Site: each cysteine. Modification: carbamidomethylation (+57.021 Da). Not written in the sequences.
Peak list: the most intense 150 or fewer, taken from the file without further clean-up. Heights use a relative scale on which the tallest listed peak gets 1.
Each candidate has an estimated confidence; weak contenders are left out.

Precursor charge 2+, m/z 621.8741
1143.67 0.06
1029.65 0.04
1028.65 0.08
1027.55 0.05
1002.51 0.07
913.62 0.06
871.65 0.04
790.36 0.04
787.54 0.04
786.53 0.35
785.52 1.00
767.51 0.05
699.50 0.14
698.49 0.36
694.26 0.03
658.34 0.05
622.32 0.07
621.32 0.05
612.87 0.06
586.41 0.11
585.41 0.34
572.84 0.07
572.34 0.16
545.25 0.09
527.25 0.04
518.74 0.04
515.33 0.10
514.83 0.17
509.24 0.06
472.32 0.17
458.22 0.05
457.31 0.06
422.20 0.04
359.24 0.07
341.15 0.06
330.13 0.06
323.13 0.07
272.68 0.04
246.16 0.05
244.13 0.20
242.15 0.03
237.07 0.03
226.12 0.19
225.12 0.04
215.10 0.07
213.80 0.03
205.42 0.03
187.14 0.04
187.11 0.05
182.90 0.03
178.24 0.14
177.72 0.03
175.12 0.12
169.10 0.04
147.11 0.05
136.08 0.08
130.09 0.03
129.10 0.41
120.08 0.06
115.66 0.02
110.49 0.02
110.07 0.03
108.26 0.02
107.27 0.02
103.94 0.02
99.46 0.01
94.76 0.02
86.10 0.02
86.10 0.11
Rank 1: VDDKSILLIAR (secure)
PTMs: none | Elemental formula: C55H99N15O17 | Calculated monoisotopic mass: 1241.7343 Da | Precursor mass error: -0.6 ppm | Intensity explained: 67% | Bonds covered: 10 of 10 | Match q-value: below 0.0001 | Protein: Fructose-1,6-bisphosphatase class 3 (fbp, A0A2D3L4N5) | Protein positions: 300-310 | Taxon: Prevotella intermedia | Measured neutral mass: 1241.734 Da
Explained peaks:
785.52	y7+
698.49	y6+
786.53	y7+ 13C
585.41	y5+
244.13	internal DK
514.83	y9++
472.32	y4+
572.34	y10++
699.50	y6+ 13C
175.12	y1+
86.10	Imm-L/I
586.41	y5+ 13C
515.33	y9++ 13C
545.25	b5+
1028.65	y9+
215.10	b2+
359.24	y3+
572.84	y10++ 13C
913.62	y8+
1143.67	y10+
612.87	p-H2O++
457.31	y8++
330.13	b3+
246.16	y2+
187.11	a2+
658.34	b6+
767.51	y7-H2O+
458.22	b4+
1029.65	y9+ 13C
527.25	b5-H2O+

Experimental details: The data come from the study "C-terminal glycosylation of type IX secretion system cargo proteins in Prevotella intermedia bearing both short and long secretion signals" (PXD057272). Material from Prevotella intermedia ATCC 25611 = DSM 20706 was analysed. Sample details: strain: ATCC 25611; medium: brain-heart infusion and tryptic soy broth with hemin, vitamin K and cysteine; time: 24 h growth. The protease here was trypsin. Mass spectrometer used: Orbitrap Fusion Lumos.